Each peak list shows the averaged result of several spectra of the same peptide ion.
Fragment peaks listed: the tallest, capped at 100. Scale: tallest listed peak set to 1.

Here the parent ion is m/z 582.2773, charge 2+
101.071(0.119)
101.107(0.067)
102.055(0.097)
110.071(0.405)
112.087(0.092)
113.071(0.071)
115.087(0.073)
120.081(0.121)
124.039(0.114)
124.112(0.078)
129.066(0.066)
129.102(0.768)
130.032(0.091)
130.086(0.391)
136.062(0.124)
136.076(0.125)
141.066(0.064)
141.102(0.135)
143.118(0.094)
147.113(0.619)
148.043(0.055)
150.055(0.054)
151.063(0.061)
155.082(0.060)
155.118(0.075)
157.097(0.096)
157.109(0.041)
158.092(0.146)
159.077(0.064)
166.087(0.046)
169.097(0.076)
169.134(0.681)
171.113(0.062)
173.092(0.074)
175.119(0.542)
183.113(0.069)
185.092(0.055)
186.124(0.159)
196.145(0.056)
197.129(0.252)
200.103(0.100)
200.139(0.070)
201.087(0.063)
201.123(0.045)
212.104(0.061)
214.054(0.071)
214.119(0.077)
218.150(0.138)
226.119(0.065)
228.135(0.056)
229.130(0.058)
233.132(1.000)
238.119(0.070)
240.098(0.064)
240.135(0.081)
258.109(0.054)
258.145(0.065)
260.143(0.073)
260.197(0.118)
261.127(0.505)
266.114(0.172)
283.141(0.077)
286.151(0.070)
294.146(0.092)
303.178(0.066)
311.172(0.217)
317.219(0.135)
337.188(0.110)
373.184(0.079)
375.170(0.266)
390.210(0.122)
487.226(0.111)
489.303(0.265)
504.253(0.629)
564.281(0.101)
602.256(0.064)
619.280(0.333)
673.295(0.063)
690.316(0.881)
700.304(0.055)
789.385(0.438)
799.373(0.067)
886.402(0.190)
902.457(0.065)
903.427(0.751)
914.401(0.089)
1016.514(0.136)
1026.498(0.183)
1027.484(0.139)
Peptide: M(ox)LNVADNSGAR (99%)
Elemental formula: C45H78N16O18S | Protein match: Large ribosomal subunit protein uL14 (rplN, P0ADY3) | Position in protein: 7-17 | Order not shown by the fragments: G9-A10
Fragment matches: y1 = 175.12, y3 = 303.18, y4 = 390.21, y5 = 504.25, y6 = 619.28, y7 = 690.32, y8 = 789.39, y9 = 903.43, y10 = 1016.51, b2 = 261.13, b3 = 375.17, y1-H2O = 157.11, y1-NH3 = 158.09, y2-NH3 = 229.13, y3-NH3 = 286.15, y4-NH3 = 373.18, y5-NH3 = 487.23, y6-NH3 = 602.26, y7-NH3 = 673.30, y9-NH3 = 886.40, b2-CH4SO = 197.13, b3-CH4SO = 311.17, a2 = 233.13, internal GA-CO = 101.07, internal GA = 129.07, internal VA-CO = 143.12, internal VA = 171.11, internal NV-CO = 186.12, internal LN-CO = 200.14, internal NV = 214.12, internal LN = 228.14, immonium R-NH3 = 112.09

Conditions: The sample was obtained from Escherichia coli. Fragmentation was done with HCD.